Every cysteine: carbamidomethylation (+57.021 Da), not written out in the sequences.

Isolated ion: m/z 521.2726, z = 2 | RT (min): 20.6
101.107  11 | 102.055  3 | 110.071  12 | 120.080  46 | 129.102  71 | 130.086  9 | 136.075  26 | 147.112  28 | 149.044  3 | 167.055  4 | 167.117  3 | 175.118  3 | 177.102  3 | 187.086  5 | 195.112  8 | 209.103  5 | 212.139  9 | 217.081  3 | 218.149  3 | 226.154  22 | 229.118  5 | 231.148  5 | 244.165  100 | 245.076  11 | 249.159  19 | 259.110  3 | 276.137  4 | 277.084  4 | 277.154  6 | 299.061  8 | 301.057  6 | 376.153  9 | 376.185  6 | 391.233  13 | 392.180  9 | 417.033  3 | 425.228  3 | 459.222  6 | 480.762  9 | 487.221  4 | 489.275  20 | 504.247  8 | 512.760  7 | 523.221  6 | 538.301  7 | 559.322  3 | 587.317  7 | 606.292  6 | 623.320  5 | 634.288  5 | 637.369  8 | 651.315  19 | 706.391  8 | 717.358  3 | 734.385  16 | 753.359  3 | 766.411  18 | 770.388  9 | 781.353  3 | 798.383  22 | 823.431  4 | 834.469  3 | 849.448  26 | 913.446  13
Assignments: 147.112 is y1, 244.165 is y2, 391.233 is y3, 538.301 is y4, 637.369 is y5, 766.411 is y6, 913.446 is y7, 276.137 is b2, 504.247 is b4, 651.315 is b5, 798.383 is b6, 129.102 is y1-H2O, 130.086 is y1-NH3, 226.154 is y2-H2O, 849.448 is y7-CH4SO, 212.139 is b2-CH4SO, 259.110 is b2-NH3, 487.221 is b4-NH3, 587.317 is b5-CH4SO, 634.288 is b5-NH3, 734.385 is b6-CH4SO, 781.353 is b6-NH3, 101.107 is a1, 623.320 is a5, 770.388 is a6, 489.275 is parent-CH4SO^2, 512.760 is parent-NH3^2, 229.118 is int. EV, 277.084 is int. M[Oxidation]E, 376.153 is int. M[Oxidation]EV, 376.185 is int. EVF, 523.221 is int. M[Oxidation]EVF, 102.055 is Imm-E, 120.080 is Imm-F
Interpretation: KM[Oxidation]EVFFPK, fairly high, 90%
Modified residues: oxidation on M2
Formula: C50H76N10O12S
Calculated monoisotopic mass: 1040.5365 Da
Share of listed intensity explained: 74%
Bonds covered: 7 of 7
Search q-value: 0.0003
Protein: Protein Z-dependent protease inhibitor (Serpina10, Q8R121)
Protein positions: 336-343
Organism: Mus musculus
Neutral mass: 1040.531 Da
Order not fixed by the main ion series: none

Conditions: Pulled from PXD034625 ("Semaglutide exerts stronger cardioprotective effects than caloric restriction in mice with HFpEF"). The sample was obtained from Mus musculus. Recorded for this sample: material: blood plasma. Digestion protease: trypsin. The technique used to fragment the peptides was HCD.